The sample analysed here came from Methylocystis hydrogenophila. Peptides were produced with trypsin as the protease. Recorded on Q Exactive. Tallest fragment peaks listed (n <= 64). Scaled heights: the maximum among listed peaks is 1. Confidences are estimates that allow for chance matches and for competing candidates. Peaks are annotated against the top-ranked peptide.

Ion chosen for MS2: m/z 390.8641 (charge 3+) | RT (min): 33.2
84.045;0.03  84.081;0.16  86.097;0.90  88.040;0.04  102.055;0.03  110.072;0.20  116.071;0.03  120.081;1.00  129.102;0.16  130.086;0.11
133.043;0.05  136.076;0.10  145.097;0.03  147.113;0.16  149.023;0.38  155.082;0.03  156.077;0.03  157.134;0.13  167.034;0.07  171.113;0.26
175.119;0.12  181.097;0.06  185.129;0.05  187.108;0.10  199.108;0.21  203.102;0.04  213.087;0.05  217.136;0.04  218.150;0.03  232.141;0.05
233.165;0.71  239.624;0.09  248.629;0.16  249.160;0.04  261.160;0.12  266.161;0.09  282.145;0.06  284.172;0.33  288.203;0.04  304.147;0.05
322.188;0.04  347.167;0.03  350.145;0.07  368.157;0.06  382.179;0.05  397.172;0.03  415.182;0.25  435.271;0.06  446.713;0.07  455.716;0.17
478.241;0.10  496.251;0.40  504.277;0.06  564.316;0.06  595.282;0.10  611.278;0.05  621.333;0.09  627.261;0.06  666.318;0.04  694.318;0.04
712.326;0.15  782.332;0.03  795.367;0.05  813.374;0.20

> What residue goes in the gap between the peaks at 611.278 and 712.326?
The spacing of 101.048 matches threonine (T), whose residue mass is 101.048.

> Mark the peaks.
m/z 147.113: y1 +K
m/z 284.172: y2 +H
m/z 496.251: y4 +PD
m/z 248.629: y4^2
m/z 611.278: y5 +D
m/z 712.326: y6 +T
m/z 813.374: y7 +T
m/z 455.716: y8^2 +P
m/z 304.147: y8^3
m/z 261.160: b2 +LF
m/z 129.102: y1-H2O
m/z 130.086: y1-NH3
m/z 266.161: y2-H2O
m/z 478.241: y4-H2O
m/z 239.624: y4-H2O^2
m/z 694.318: y6-H2O
m/z 795.367: y7-H2O
m/z 446.713: y8-H2O^2
m/z 233.165: a2
m/z 171.113: int. PT-CO
m/z 181.097: int. PT-H2O
m/z 199.108: int. PT
m/z 203.102: int. TT
m/z 213.087: int. DP
m/z 350.145: int. PDH
m/z 415.182: int. PTTD
m/z 627.261: int. PTTDPD
m/z 84.081: K-NH3 immonium
m/z 86.097: L/I immonium
m/z 88.040: D immonium
m/z 110.072: H immonium
m/z 120.081: F immonium

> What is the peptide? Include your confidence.
- LFPTTDPDHK - 99%